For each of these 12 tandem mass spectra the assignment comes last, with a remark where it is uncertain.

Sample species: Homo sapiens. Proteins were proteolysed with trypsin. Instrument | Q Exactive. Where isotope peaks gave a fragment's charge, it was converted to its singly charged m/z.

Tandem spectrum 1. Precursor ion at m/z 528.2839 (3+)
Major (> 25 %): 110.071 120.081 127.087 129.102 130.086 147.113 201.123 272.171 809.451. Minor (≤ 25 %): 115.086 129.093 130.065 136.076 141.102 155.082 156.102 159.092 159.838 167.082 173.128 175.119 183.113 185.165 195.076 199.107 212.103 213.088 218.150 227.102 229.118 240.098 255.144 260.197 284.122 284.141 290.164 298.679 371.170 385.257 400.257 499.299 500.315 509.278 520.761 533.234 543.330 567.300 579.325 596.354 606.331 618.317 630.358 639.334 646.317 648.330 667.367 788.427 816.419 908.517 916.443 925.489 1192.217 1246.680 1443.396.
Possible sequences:
- GPEVQLVAHSPWLK plus a sodium ion in place of a proton (+21.982 Da), site not determined - 90%
Measured neutral mass: 1581.830 Da
Fragment annotation: 110.071 is immonium H, 127.087 is a2+, 129.102 is y1-H2O+, 130.086 is y1-NH3+, 147.113 is y1+, 155.082 is b2+, 159.092 is immonium W, 260.197 is y2+, 272.171 is y4++, 371.170 is internal SPW, 509.278 is y13+++, 520.761 is b10++, 533.234 is b5+, 543.330 is y4+, 630.358 is y5+, 646.317 is b6+, 788.427 is a8+, 816.419 is b8+

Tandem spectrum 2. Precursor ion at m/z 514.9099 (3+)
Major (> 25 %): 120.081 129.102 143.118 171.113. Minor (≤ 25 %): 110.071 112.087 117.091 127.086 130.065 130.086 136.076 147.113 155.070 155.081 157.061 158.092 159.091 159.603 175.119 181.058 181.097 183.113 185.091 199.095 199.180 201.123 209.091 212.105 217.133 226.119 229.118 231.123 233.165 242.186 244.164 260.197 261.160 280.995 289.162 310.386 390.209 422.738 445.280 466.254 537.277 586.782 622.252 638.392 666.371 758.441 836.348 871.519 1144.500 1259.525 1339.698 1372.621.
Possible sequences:
- GLIDEVNQDFTNR, carrying a sodium ion in place of a proton (+21.982 Da) at an undetermined site - 90%
Measured neutral mass: 1541.708 Da
Fragment annotation: 112.087 is immonium R-NH3, 120.081 is immonium F, 143.118 is a2+, 158.092 is y1-NH3+, 171.113 is b2+, 175.119 is y1+, 201.123 is internal ID-CO, 229.118 is internal ID, 289.162 is y2+, 390.209 is y3+, 537.277 is y4+, 1144.500 is y9+, 1259.525 is y10+, 1372.621 is y11+

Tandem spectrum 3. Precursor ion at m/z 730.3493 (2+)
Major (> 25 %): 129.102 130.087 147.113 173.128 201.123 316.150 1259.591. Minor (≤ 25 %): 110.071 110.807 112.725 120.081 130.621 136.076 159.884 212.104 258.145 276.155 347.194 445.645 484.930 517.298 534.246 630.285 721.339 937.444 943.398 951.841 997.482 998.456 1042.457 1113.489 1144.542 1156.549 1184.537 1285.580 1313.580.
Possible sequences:
- SLDFTELDVAAEK + a sodium ion in place of a proton (+21.982 Da) (site open) - 90%
Measured neutral mass: 1458.684 Da
Fragment annotation: 120.081 is immonium F, 129.102 is y1-H2O+, 130.087 is y1-NH3+, 147.113 is y1+, 173.128 is a2+, 201.123 is b2+, 258.145 is y2-H2O+, 276.155 is y2+, 316.150 is b3+, 347.194 is y3+, 517.298 is y5+, 630.285 is y11++, 721.339 is prec-H2O++, 943.398 is b8+, 997.482 is y9+, 1042.457 is b9+, 1113.489 is b10+, 1144.542 is y10+, 1156.549 is a11+, 1184.537 is b11+, 1259.591 is y11+, 1313.580 is b12+

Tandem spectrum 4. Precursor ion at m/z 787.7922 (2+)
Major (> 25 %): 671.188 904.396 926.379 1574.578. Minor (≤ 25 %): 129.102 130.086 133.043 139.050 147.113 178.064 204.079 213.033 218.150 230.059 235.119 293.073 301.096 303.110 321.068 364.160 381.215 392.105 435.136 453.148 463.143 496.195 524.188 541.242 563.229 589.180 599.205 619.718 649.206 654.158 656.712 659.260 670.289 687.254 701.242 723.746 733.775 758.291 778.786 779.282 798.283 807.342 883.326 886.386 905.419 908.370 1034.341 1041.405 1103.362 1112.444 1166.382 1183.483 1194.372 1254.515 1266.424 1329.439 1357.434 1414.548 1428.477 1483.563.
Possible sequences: unassigned
Measured neutral mass: 1573.570 Da

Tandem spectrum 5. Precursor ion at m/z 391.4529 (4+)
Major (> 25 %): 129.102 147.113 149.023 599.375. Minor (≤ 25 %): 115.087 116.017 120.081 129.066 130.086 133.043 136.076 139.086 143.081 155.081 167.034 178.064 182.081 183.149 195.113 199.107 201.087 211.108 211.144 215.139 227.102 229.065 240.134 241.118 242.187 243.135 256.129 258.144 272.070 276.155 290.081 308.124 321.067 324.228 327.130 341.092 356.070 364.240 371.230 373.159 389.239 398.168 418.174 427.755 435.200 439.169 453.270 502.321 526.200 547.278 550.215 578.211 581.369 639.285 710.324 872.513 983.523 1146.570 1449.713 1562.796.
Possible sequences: not identified
Measured neutral mass: 1561.782 Da

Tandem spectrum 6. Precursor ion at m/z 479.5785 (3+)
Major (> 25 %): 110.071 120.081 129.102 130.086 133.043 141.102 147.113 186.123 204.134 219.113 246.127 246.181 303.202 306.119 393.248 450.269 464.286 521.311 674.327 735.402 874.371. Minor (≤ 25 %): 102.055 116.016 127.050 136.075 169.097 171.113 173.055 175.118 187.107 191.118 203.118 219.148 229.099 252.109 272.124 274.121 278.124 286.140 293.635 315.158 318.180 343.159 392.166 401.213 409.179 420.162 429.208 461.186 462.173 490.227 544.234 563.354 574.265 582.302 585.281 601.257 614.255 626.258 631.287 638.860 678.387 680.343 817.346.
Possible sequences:
- C(+57.02)LK(+57.02)DGAGDVAFVK - 40%
- C(+57.02)LKD(+57.02)GAGDVAFVK - 30%
- (+57.02)-C(+57.02)LKDGAGDVAFVK - 5%
Measured neutral mass: 1435.714 Da
Fragment annotation, assuming the first: 120.081 is immonium F, 129.102 is y1-H2O+, 130.086 is y1-NH3+, 133.043 is a1+, 147.113 is y1+, 171.113 is internal VA, 173.055 is internal DG, 191.118 is internal AF-CO, 219.113 is internal AF, 246.127 is a2+, 246.181 is y2+, 272.124 is internal GDV, 274.121 is b2+, 286.140 is internal DVA, 318.180 is internal VAF, 343.159 is internal AGDV, 393.248 is y3+, 429.208 is internal K(+57.02)DGA, 464.286 is y4+, 563.354 is y5+, 574.265 is b4+, 582.302 is y11++, 614.255 is b5-NH3+, 631.287 is b5+, 678.387 is y6+, 735.402 is y7+, 874.371 is b8+

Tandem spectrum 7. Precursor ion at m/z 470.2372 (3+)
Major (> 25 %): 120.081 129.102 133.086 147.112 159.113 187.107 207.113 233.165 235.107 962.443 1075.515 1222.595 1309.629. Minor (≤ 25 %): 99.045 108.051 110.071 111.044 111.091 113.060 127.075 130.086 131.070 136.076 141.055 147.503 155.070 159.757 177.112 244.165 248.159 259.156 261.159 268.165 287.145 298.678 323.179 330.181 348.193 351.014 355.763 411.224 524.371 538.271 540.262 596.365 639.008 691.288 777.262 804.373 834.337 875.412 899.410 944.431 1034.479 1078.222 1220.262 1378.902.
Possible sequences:
- VSFLSALEEYTK with a sodium ion in place of a proton (+21.982 Da) (unlocalised) - 90%
Measured neutral mass: 1407.690 Da
Fragment annotation: 120.081 is immonium F, 129.102 is y1-H2O+, 130.086 is y1-NH3+, 136.076 is immonium Y, 147.112 is y1+, 159.113 is a2+, 187.107 is b2+, 207.113 is internal SF-CO, 233.165 is internal FL-CO, 235.107 is internal SF, 248.159 is y2+, 261.159 is internal FL, 330.181 is internal SFL-H2O, 348.193 is internal SFL, 411.224 is y3+, 538.271 is y9++, 540.262 is y4+, 691.288 is y5+, 804.373 is y6+, 875.412 is y7+, 944.431 is y8-H2O+, 962.443 is y8+, 1075.515 is y9+, 1222.595 is y10+, 1309.629 is y11+

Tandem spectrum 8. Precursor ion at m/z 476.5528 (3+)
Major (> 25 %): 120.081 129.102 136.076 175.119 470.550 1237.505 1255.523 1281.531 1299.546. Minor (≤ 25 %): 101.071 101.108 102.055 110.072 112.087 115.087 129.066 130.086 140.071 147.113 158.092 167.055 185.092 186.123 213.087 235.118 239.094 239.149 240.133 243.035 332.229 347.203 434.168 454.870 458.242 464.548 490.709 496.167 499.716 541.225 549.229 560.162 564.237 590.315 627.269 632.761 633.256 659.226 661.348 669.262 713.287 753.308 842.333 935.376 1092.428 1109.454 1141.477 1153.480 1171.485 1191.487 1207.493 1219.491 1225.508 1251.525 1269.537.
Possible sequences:
- KQELSEAEQATR and a calcium ion in place of two protons (+37.947 Da), position not fixed by the fragments - 90%
Measured neutral mass: 1426.637 Da
Fragment annotation: 101.071 is immonium Q, 101.108 is a1+, 102.055 is immonium E, 112.087 is immonium R-NH3, 120.081 is b2-H2O++, 158.092 is y1-NH3+, 175.119 is y1+, 185.092 is b3-NH3++, 239.149 is b2-H2O+, 240.133 is b2-NH3+, 347.203 is y3+, 470.550 is prec-H2O+++, 541.225 is b9++, 627.269 is b11++, 753.308 is b6+, 842.333 is y7+, 935.376 is b8-H2O+, 1153.480 is y10-H2O+, 1171.485 is y10+, 1281.531 is y11-H2O+, 1299.546 is y11+

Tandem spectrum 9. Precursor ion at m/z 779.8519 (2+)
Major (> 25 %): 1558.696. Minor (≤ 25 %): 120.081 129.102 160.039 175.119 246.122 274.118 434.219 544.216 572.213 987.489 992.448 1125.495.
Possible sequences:
- SWFEPLVEDMQR, carrying a sodium ion in place of a proton (+21.982 Da) at an undetermined site - 40%
Measured neutral mass: 1557.689 Da
Fragment annotation: 120.081 is immonium F, 175.119 is y1+, 246.122 is a2+, 274.118 is b2+, 434.219 is y3+, 544.216 is a4+, 572.213 is b4+, 987.489 is y8+, 992.448 is b8-H2O+, 1125.495 is b9+, 1558.696 is prec+

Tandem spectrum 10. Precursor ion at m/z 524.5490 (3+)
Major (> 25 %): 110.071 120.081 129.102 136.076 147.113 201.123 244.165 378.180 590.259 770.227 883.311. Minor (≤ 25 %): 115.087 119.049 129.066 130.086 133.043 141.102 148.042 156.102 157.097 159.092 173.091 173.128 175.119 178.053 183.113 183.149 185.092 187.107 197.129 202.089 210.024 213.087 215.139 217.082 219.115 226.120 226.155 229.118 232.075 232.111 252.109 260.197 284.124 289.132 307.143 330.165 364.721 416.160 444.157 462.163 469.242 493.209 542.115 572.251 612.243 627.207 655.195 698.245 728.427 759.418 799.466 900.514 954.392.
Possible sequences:
- DIDEC(+57.02)DIVPDAC(+57.02)K and a sodium ion in place of a proton (+21.982 Da), position not fixed by the fragments - 90%
Measured neutral mass: 1570.625 Da
Fragment annotation: 129.102 is y1-H2O+, 130.086 is y1-NH3+, 133.043 is immonium C(cam), 147.113 is y1+, 185.092 is internal PD-CO, 197.129 is internal VP, 201.123 is a2+, 213.087 is internal PD, 229.118 is b2+, 232.075 is internal AC(+57.02), 284.124 is internal PDA, 289.132 is y2-H2O+, 307.143 is y2+, 378.180 is y3+, 444.157 is internal PDAC(+57.02), 493.209 is y4+, 542.115 is internal D(+21.98)EC(+57.02)D, 572.251 is y5-H2O+, 590.259 is y5+, 627.207 is a5+, 655.195 is b5+, 770.227 is b6+, 883.311 is b7+

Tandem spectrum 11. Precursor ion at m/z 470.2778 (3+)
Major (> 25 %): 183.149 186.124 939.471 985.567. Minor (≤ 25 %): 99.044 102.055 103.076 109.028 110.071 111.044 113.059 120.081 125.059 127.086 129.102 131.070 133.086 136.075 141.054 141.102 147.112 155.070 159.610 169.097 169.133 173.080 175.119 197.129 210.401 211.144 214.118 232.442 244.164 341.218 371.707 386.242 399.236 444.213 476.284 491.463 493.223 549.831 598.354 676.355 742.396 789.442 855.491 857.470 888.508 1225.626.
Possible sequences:
- NVPLPVIAELPPK with a sodium ion in place of a proton (+21.982 Da) (unlocalised) - 90%
Measured neutral mass: 1407.812 Da
Fragment annotation: 129.102 is y1-H2O+, 147.112 is y1+, 186.124 is a2+, 214.118 is b2+, 244.164 is y2+, 341.218 is y3+, 399.236 is y11+++, 549.831 is y10++, 598.354 is y11++, 676.355 is y6+, 789.442 is y7+, 888.508 is y8+, 985.567 is y9+

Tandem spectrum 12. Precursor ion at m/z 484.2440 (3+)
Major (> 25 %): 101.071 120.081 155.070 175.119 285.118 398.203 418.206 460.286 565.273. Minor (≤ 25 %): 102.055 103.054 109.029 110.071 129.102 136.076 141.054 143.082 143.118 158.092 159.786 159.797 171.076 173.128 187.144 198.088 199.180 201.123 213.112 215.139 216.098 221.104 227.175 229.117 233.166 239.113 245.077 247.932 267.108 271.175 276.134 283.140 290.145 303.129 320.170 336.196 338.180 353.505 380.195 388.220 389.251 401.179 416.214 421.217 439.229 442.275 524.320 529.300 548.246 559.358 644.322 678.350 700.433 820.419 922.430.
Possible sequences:
- (+57.02)-ASSIIDELFQDR - 70%
Measured neutral mass: 1449.710 Da
Fragment annotation: 101.071 is a1+, 102.055 is immonium E, 120.081 is immonium F, 158.092 is y1-NH3+, 173.128 is internal SI-CO, 175.119 is y1+, 198.088 is b2-H2O+, 199.180 is internal II-CO, 201.123 is internal SI, 216.098 is b2+, 227.175 is internal II, 229.117 is internal ID, 245.077 is internal DE, 276.134 is internal FQ, 283.140 is y4++, 285.118 is b3-H2O+, 290.145 is y2+, 303.129 is b3+, 388.220 is a4+, 398.203 is b4-H2O+, 401.179 is y3-NH3+, 416.214 is b4+, 418.206 is y3+, 529.300 is b5+, 548.246 is y4-NH3+, 565.273 is y4+, 644.322 is b6+, 678.350 is y5+, 922.430 is y7+